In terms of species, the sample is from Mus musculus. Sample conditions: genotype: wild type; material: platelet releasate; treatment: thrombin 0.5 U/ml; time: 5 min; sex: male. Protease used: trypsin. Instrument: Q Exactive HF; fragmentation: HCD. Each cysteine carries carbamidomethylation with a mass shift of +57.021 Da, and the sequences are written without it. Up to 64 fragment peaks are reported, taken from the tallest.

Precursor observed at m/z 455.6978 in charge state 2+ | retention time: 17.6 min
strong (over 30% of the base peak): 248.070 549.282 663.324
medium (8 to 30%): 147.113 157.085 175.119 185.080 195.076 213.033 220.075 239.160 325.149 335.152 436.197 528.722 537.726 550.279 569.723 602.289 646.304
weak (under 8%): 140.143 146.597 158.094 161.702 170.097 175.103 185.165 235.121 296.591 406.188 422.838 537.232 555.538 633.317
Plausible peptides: {"SCNLTCR": "very high, 99%"}
Modified residues: only the fixed ones; Error: +1.5 ppm; Intensity explained: 55%; Cleavages seen: 5 of 6; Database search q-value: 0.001; Protein match: von Willebrand factor (Vwf, Q8CIZ8); Position in protein: 664-670; Species: Mus musculus; Specificity: one end was not made by the enzyme; Order not fixed by the main ion series: S1-C2
Explained peaks:
y1 175.119
y2 335.152
y3 436.197
y4 549.282
y5 663.324
b2 248.070
y1-NH3 158.094
y5-NH3 646.304
a2 220.075